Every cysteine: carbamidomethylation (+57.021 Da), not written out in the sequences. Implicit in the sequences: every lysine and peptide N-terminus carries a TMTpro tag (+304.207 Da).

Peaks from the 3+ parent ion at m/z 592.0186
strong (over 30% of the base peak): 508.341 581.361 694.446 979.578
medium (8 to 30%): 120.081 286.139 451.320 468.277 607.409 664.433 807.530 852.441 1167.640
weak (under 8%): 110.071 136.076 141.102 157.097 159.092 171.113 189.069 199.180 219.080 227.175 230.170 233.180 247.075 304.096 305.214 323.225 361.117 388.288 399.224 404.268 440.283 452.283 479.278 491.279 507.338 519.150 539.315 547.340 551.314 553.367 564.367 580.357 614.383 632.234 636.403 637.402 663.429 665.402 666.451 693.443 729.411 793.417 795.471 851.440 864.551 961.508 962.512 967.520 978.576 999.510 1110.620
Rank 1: YIIIGDMGVGK
Conf.: near certain
Chemical formula: C69[13C]14H138N14[15N]4O21S | Theoretical neutral mass: 1773.0356 Da | Error: -0.9 ppm | Backbone bonds with an ion: 10 of 10 | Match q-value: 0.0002 | Source protein: Ras-related protein Rab-14 (Rab14, P61107) | Location: 14-24 | Protein's organism: Rattus norvegicus | Neutral mass: 1773.034 Da
Interpreted peaks: 136.076 is Imm-Y; 157.097 is int(GV); 171.113 is int(IG); 189.069 is int(MG); 199.180 is int(II-CO); 219.080 is int(DM-CO); 227.175 is int(II); 247.075 is int(DM); 286.139 is int(IGD); 304.096 is int(GDM); 305.214 is intact tag; 361.117 is int(GDMG); 399.224 is int(IIGD); 440.283 is a1; 451.320 is y1; 468.277 is b1; 508.341 is y2; 553.367 is a2; 581.361 is b2; 607.409 is y3; 664.433 is y4; 666.451 is a3; 694.446 is b3; 795.471 is y5; 807.530 is b4; 864.551 is b5; 967.520 is y7; 979.578 is b6; 1110.620 is b7; 1167.640 is b8

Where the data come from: This one is from Rattus norvegicus. The sample: material: hippocampus; time: young adult (8 weeks old at start); tmt mix: ethanol gavage and water gavage rats; fraction: 17. Digestion was done with trypsin. The instrument in this experiment was Q Exactive HF.